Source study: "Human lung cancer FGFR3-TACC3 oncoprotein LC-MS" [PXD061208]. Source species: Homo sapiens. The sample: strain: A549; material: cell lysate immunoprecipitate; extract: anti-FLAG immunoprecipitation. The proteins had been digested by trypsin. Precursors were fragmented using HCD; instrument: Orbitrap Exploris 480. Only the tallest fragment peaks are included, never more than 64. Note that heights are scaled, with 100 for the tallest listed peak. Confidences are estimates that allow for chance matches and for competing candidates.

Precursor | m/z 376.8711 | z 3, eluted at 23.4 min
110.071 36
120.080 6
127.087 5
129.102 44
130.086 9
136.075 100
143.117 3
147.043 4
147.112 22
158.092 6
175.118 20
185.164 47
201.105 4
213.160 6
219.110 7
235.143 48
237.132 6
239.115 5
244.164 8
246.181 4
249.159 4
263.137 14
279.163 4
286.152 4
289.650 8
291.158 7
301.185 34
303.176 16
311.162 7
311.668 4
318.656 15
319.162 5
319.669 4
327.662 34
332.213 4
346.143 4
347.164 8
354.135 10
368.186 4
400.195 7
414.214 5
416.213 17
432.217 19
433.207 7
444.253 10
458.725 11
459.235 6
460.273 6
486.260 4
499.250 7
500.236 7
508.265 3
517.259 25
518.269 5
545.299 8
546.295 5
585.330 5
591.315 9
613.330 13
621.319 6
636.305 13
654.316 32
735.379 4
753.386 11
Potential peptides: {"LVYVHTN[Deamidated]GPK": "very strong, 99%"}
Modifications: deamidation on N7
Monoisotopic mass: 1127.5975 Da
Share of listed intensity explained: 69%
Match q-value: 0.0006
Source protein: ATP-dependent RNA helicase DHX30 (DHX30, Q7L2E3)
Taxon: Homo sapiens
Measured neutral mass: 1127.591 Da
Order taken from the database: none
Fragment assignments:
110.071 36 immonium H
120.080 6 ?
127.087 5 ?
129.102 44 y1-H2O
130.086 9 y1-NH3
136.075 100 immonium Y
143.117 3 ?
147.043 4 ?
147.112 22 y1
158.092 6 ?
175.118 20 ?
185.164 47 a2
201.105 4 ?
213.160 6 b2
219.110 7 ?
235.143 48 VY-CO internal
237.132 6 VH internal
239.115 5 HT internal
244.164 8 y2
246.181 4 ?
249.159 4 ?
263.137 14 VY internal
279.163 4 ?
286.152 4 ?
289.650 8 ?
291.158 7 ?
301.185 34 y3
303.176 16 ?
311.162 7 ?
311.668 4 ?
318.656 15 y6-H2O(2+)
319.162 5 ?
319.669 4 ?
327.662 34 y6(2+)
332.213 4 ?
346.143 4 ?
347.164 8 ?
354.135 10 ?
368.186 4 ?
400.195 7 YVH internal
414.214 5 ?
416.213 17 y4
432.217 19 ?
433.207 7 ?
444.253 10 ?
458.725 11 y8(2+)
459.235 6 ?
460.273 6 ?
486.260 4 ?
499.250 7 y5-H2O
500.236 7 y5-NH3
508.265 3 y9(2+)
517.259 25 y5
518.269 5 ?
545.299 8 ?
546.295 5 ?
585.330 5 ?
591.315 9 ?
613.330 13 ?
621.319 6 ?
636.305 13 y6-H2O
654.316 32 y6
735.379 4 y7-H2O
753.386 11 y7